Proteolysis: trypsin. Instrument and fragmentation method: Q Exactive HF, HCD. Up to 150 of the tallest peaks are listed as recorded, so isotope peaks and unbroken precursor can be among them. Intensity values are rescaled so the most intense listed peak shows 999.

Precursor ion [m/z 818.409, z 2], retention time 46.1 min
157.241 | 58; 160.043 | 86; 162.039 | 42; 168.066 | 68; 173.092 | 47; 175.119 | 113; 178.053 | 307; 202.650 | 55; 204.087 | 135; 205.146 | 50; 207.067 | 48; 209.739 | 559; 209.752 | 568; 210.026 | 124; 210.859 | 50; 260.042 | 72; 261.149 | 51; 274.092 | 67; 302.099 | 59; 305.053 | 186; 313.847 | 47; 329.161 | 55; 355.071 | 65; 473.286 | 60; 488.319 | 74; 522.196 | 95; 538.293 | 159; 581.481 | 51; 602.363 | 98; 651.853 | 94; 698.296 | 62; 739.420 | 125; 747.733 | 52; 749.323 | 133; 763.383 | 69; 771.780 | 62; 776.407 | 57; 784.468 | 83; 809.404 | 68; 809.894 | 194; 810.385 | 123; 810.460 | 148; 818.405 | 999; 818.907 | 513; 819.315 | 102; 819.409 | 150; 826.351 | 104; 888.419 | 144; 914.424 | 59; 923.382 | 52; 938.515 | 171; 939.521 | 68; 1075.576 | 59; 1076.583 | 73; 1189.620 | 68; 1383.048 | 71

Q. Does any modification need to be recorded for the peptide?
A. None to report.

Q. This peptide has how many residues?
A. Its length is 14 residues.

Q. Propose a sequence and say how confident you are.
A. {"MSDLNHQAHNLLSR": 0.99}

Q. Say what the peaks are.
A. 175.119 y1 +R; 488.319 y4 +LLS; 602.363 y5 +N; 739.420 y6 +H; 810.460 y7 +A; 938.515 y8 +Q; 1075.576 y9 +H; 538.293 y9++; 1189.620 y10 +N; 651.853 y11++ +L; 698.296 b6; 826.351 b7 +Q; 809.404 parent-H2O++; 809.894 parent-NH3++; 818.405 parent++; 818.907 parent++ 13C; 819.409 parent++ 13C2; 939.521 y8 13C; 1076.583 y9 13C

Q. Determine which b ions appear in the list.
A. b6 and b7.